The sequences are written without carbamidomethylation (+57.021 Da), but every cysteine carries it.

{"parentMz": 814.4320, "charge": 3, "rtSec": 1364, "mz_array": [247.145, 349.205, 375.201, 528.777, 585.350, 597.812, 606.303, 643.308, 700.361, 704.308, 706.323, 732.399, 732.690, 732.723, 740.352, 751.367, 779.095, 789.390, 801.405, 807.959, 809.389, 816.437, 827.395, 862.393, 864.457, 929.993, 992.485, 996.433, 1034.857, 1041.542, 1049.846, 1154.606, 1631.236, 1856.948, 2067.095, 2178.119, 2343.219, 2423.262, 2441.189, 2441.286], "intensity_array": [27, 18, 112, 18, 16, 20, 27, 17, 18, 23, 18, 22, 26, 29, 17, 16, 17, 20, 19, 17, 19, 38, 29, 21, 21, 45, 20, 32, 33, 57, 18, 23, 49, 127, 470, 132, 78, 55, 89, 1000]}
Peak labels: 740.35 (y6), 827.40 (y7), 1154.61 (y10), 1856.95 (y16), 2067.10 (y18), 247.15 (b2), 375.20 (b3), 585.35 (b5), 807.96 (b14^2), 809.39 (y7-H2O), 2178.12 (y19-NH3), 2441.29 (parent), 606.30 (PHENK internal)
Top hit: VFQPLPHENKPLTLSSYQTNK [0.90]
Modified residues: none; Monoisotopic mass: 2440.2751 Da; Mass error: -0.4 ppm; Explained intensity: 71%; Cleavages seen: 6 of 20; Protein match: Cystatin-B (Cstb, Q62426); Species: Mus musculus; Measured neutral mass: 2440.274 Da; Order not fixed by the main ion series: V1-F2, P4-L5, P6-P11, L12-L14, S16-K21

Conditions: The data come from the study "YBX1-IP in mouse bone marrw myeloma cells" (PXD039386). The sample analysed here came from Mus musculus. Experimental condition: material: bone marrow myeloma cells; treatment: immunoprecipitation with anti-YBX1 antibody; extract: YBX1 immunoprecipitate, in-gel trypsin digest. The peptides come from proteins digested with trypsin. Instrument and fragmentation method: Q Exactive HF, CID.